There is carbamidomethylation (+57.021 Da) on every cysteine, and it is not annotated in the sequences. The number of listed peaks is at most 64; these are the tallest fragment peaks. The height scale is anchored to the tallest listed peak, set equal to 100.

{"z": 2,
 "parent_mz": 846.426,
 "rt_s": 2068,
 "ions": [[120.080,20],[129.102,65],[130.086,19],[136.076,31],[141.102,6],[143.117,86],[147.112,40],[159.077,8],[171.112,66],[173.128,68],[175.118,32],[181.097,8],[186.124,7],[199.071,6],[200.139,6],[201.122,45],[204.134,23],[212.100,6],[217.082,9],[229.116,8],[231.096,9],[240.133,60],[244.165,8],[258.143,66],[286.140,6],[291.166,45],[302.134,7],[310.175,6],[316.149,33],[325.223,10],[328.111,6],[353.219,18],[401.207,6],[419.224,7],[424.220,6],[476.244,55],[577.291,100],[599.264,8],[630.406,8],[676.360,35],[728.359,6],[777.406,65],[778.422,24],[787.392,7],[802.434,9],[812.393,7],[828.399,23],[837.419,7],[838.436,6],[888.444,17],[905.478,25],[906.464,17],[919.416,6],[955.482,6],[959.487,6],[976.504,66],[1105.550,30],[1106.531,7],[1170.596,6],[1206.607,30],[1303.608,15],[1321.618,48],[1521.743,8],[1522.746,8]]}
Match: AVSIDTEAQTVTGQSGK (confident, 99%)
Modified residues: none
Calculated monoisotopic mass: 1690.8374 Da
Cleavages seen: 15 of 16
Protein: Pyridine nucleotide-disulfide oxidoreductase domain-containing protein 1 (PTTT1_LOCUS9729, A0A8J9TG59)
Protein's organism: Phaeodactylum tricornutum
Residues whose order the peaks leave open: A1-V2
Peak labels:
147.11: y1
204.13: y2
291.17: y3
419.22: y4
476.24: y5
577.29: y6
676.36: y7
777.41: y8
905.48: y9
976.50: y10
1105.55: y11
1206.61: y12
1321.62: y13
1521.74: y15
171.11: b2
258.14: b3
787.39: b8
129.10: y1-H2O
130.09: y1-NH3
186.12: y2-H2O
401.21: y4-H2O
888.44: y9-NH3
959.49: y10-NH3
1303.61: y13-H2O
240.13: b3-H2O
353.22: b4-H2O
143.12: a2
837.42: p-H2O²⁺
159.08: internal-TG
173.13: internal-SI-CO
199.07: internal-DT-H2O
201.12: internal-SI
217.08: internal-DT
229.12: internal-ID
231.10: internal-TE
302.13: internal-TEA
316.15: internal-SID
1522.75: y15 iso1

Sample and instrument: Organism of origin: Phaeodactylum tricornutum. Sample details: material: cells. Cleavage enzyme: trypsin. Note that the instrument was Q Exactive Plus.